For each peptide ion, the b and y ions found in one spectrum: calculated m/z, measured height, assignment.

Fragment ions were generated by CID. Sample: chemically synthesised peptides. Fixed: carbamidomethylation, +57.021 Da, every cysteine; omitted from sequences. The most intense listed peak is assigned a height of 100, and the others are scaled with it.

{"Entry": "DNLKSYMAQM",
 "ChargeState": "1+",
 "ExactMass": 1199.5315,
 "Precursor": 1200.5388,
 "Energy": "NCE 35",
 "mz": [343.161,349.154,471.256,480.194,558.288,643.258,721.352,730.290,852.392,858.385,923.429,971.469,1051.488,1085.512],
 "RelativeIntensity": [4,1,7,2,18,2,22,7,41,31,56,20,100,46],
 "annotation": ["b3","y3","b4","y4","b5","y5","b6","y6","b7","y7","b8","y8","b9","y9"]}

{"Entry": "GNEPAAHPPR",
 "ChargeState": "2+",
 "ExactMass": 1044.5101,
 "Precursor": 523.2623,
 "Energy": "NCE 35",
 "mz": [172.072,175.119,272.172,301.114,324.682,339.154,369.224,373.209,387.680,398.167,436.206,437.730,469.204,494.752,506.283,540.241,577.320,648.358,677.300,745.410,774.353,871.406,874.453],
 "RelativeIntensity": [4,9,7,6,3,1,100,98,1,3,1,9,4,5,56,9,6,6,83,39,4,2,3],
 "annotation": ["b2","y1","y2","b3","y6++","b7++","y3","y7++","b8++","b4","b9++","y8++","b5","y9++","y4","b6","y5","y6","b7","y7","b8","b9","y8"]}

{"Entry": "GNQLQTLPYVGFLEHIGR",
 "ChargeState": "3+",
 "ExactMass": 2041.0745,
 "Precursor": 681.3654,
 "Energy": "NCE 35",
 "mz": [232.140,241.645,300.130,306.167,345.224,362.709,413.214,436.243,464.754,482.283,514.288,541.273,595.819,611.326,642.321,644.346,700.888,724.410,751.412,755.405,815.441,849.436,852.457,871.983,905.978,928.500,934.489,936.012,993.034,1015.521,1027.568,1114.589,1171.611,1190.632,1287.684,1318.679,1400.769,1501.816,1560.806],
 "RelativeIntensity": [1,1,12,1,1,1,16,1,2,2,1,6,1,2,4,54,33,1,77,4,100,1,1,69,1,5,1,7,1,1,1,1,1,1,2,1,1,1,1],
 "annotation": ["y2","y4++","b3","y5++","y3","y6++","b4","y7++","y8++","y4","y9++","b5","y10++","y5","b6","y11++","y12++","y6","y13++","b7","y14++","b15++","b8","y15++","b16++","y8","b17++","y16++","y17++","b9","y9","b10","b11","y10","y11","b12","y12","y13","b14"]}

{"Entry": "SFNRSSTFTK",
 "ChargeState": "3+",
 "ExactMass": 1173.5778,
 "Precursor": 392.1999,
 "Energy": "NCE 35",
 "mz": [147.113,198.118,235.108,248.642,253.130,292.158,296.646,335.674,340.162,349.151,390.685,395.229,413.725,464.220,470.746,496.277,505.252,514.743,544.280,583.309,592.284,670.341,679.316,780.363,927.432],
 "RelativeIntensity": [1,1,9,2,2,1,1,1,2,1,1,1,2,1,100,5,1,1,6,2,1,1,1,1,1],
 "annotation": ["y1","y3++","b2","y4++","b4++","y5++","b5++","y6++","b6++","b3","b7++","y3","y7++","b8++","y8++","y4","b4","b9++","y9++","y5","b5","y6","b6","b7","b8"]}

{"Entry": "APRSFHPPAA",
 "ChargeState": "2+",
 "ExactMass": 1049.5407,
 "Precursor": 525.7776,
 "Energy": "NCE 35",
 "mz": [161.092,169.097,258.145,280.153,320.166,325.198,348.682,355.198,363.682,397.209,412.230,481.254,490.259,492.257,559.299,639.325,696.358,726.357,793.410,882.458,890.463,961.500],
 "RelativeIntensity": [1,2,9,1,1,1,2,58,3,8,3,100,9,3,2,1,55,1,4,1,1,1],
 "annotation": ["y2","b2","y3","b5++","y6++","b3","b6++","y4","y7++","b7++","b4","b9++","y9++","y5","b5","y6","b6","y7","b7","y8","b8","b9"]}

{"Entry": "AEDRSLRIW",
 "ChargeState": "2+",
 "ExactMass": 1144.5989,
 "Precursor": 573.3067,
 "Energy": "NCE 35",
 "mz": [201.087,205.097,280.127,294.187,316.114,318.181,414.720,415.753,471.262,472.215,473.267,537.788,559.247,587.366,672.331,674.398,828.432,830.500,941.516,945.526],
 "RelativeIntensity": [1,4,1,1,1,3,20,52,6,4,100,3,1,3,2,9,1,1,2,1],
 "annotation": ["b2","y1","b5++","y4++","b3","y2","b7++","y6++","b8++","b4","y7++","y8++","b5","y4","b6","y5","b7","y6","b8","y7"]}

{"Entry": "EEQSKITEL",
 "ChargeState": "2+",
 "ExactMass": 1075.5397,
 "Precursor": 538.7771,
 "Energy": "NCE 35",
 "mz": [259.092,261.145,302.189,358.185,362.192,387.151,409.735,473.230,474.183,475.276,602.278,603.371,690.403,715.362,816.410,818.462,945.452,947.504],
 "RelativeIntensity": [11,48,1,2,68,8,40,100,55,68,21,40,66,26,36,34,29,1],
 "annotation": ["b2","y2","y5++","b6++","y3","b3","y7++","b8++","b4","y4","b5","y5","y6","b6","b7","y7","b8","y8"]}

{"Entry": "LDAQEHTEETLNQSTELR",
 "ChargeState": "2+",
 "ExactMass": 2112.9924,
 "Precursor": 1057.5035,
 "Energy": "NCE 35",
 "mz": [417.246,428.214,518.293,557.257,595.804,605.325,634.294,691.315,694.315,733.384,755.344,779.379,795.363,843.900,847.427,924.406,943.448,960.511,970.448,1000.961,1053.448,1061.559,1154.496,1190.601,1267.580,1319.644,1381.623,1420.691,1509.682,1557.750,1596.714,1686.793,1697.761,1814.852,1826.804],
 "RelativeIntensity": [2,2,6,5,1,16,1,1,16,12,1,15,18,3,45,19,100,28,1,5,1,16,6,36,12,43,16,65,15,39,4,11,1,1,10],
 "annotation": ["y3","b4","y4","b5","y10++","y5","b11++","b12++","b6","y6","b13++","y13++","b7","y14++","y7","b8","y16++","y8","b17++","y17++","b9","y9","b10","y10","b11","y11","b12","y12","b13","y13","b14","y14","b15","y15","b16"]}

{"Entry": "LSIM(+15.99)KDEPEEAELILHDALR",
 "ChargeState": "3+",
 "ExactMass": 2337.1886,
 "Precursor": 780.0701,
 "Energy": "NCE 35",
 "mz": [288.203,295.173,306.167,314.207,359.240,362.709,417.207,419.251,461.243,465.734,474.267,475.793,530.255,540.314,575.833,589.338,594.776,611.326,630.295,640.354,694.816,704.365,724.410,751.358,753.402,807.900,833.407,837.494,864.442,875.436,930.460,932.972,939.484,950.578,990.485,1013.002,1026.004,1059.503,1069.544,1079.621,1082.546,1113.060,1150.658,1188.545,1259.582,1279.700,1388.625,1408.743,1501.709,1505.796,1614.793,1634.838,1727.877,1749.865],
 "RelativeIntensity": [3,4,9,4,19,8,1,5,9,2,26,13,3,5,9,7,8,88,11,10,28,15,100,32,67,9,22,53,10,64,18,22,57,23,18,16,5,8,13,13,12,4,6,7,4,1,4,1,2,1,2,1,1,1],
 "annotation": ["y2","b5++","y5++","b3","y3","y6++","b7++","y7++","b4","b8++","y4","y8++","b9++","y9++","y10++","b5","b10++","y5","b11++","y11++","b12++","b6","y6","b13++","y13++","b14++","b7","y7","b15++","y15++","b8","b16++","y16++","y8","b17++","y17++","b18++","b9","y18++","y9","b19++","y19++","y10","b10","b11","y11","b12","y12","b13","y13","b14","y14","b15","y15"]}

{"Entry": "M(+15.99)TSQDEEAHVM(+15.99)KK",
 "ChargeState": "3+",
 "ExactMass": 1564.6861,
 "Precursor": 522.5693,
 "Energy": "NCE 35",
 "mz": [147.113,249.090,275.208,329.689,336.122,365.207,422.243,464.181,494.250,521.312,551.763,572.732,579.208,615.793,646.250,658.370,659.309,708.250,709.833,710.298,729.408,837.293,908.330,987.493,1102.520,1291.493],
 "RelativeIntensity": [1,13,1,1,1,12,3,2,31,1,21,7,5,21,2,4,100,1,29,29,1,1,1,1,1,1],
 "annotation": ["y1","b2","y2","y5++","b3","y6++","y3","b4","y8++","y4","y9++","b10++","b5","y10++","b11++","y5","y11++","b6","y12++","b12++","y6","b7","b8","y8","y9","b11"]}

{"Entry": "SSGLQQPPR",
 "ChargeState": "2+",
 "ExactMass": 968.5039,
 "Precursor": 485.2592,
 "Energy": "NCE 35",
 "mz": [175.071,175.119,232.093,249.145,272.172,313.174,345.177,369.224,398.227,441.743,473.235,497.283,601.294,625.342,698.347,738.426,795.400,795.447,882.479],
 "RelativeIntensity": [5,5,7,1,4,6,16,100,21,4,14,41,34,49,2,2,10,10,1],
 "annotation": ["b2","y1","b3","y4++","y2","y5++","b4","y3","y7++","y8++","b5","y4","b6","y5","b7","y6","b8","y7","y8"]}